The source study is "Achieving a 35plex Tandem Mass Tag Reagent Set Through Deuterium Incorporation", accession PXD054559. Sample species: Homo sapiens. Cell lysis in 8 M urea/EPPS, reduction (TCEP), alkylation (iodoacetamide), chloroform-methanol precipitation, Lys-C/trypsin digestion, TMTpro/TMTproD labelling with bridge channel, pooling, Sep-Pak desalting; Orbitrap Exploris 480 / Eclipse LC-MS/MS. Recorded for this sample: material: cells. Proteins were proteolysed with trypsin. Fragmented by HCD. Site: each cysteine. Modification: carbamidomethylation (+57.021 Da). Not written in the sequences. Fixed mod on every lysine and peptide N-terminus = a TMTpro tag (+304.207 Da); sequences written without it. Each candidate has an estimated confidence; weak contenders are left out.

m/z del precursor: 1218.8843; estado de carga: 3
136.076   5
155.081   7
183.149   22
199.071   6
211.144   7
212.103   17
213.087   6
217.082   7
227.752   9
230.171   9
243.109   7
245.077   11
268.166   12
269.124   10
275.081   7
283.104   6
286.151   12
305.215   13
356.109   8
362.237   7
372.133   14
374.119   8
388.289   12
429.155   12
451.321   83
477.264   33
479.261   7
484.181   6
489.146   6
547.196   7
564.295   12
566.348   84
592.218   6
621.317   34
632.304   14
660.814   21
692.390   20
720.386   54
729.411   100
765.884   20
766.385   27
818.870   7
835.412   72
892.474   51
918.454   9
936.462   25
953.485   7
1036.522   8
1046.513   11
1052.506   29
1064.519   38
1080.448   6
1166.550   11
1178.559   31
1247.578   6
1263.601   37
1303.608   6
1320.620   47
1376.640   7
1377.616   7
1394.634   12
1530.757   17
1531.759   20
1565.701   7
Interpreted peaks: imm(Y) 136.076 | GP internal 155.081 | PL-CO internal 183.149 | DT-H2O internal 199.071 | PL internal 211.144 | PN internal 212.103 | DP internal 213.087 | DT internal 217.082 | QN internal 243.109 | DE internal 245.077 | PLG internal 268.166 | GPN internal 269.124 | NC internal 275.081 | cleaved tag 305.215 | DEE-H2O internal 356.109 | b(1) 362.237 | PNC internal 372.133 | DEE internal 374.119 | GPNC internal 429.155 | y(1) 451.321 | b(2) 477.264 | PLGPN internal 479.261 | DEED internal 489.146 | b(3) 564.295 | y(2) 566.348 | b(4) 621.317 | y(7)++ 632.304 | y(8)++ 660.814 | a(5) 692.390 | b(5) 720.386 | y(3) 729.411 | y(10)++ 765.884 | y(10)++ 13C 766.385 | b(6) 835.412 | y(4) 892.474 | b(7)-H2O 918.454 | b(7) 936.462 | a(8) 1036.522 | b(8)-H2O 1046.513 | y(5) 1052.506 | b(8) 1064.519 | y(6) 1166.550 | b(9) 1178.559 | b(10)-H2O 1247.578 | y(7) 1263.601 | y(8)-NH3 1303.608 | y(8) 1320.620 | b(11)-NH3 1377.616 | b(11) 1394.634 | y(10) 1530.757 | y(10) 13C 1531.759 | b(13) 1565.701
Assignment: GDSGVDTQNSEGNADEEDPLGPNCYYDK
Certainty: 99%
Chemical formula: C139[13C]14H230N36[15N]4O61S
Theoretical neutral mass: 3653.6197 Da
Error: +3.1 ppm
Share of listed intensity explained: 93%
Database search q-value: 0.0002
Source protein: Protein LSM14 homolog A (LSM14A, Q8ND56)
Location: 338-365
Organism: Homo sapiens
Residues the ladder does not order: S10-E11, G12-N13, A14-D18, P19-L20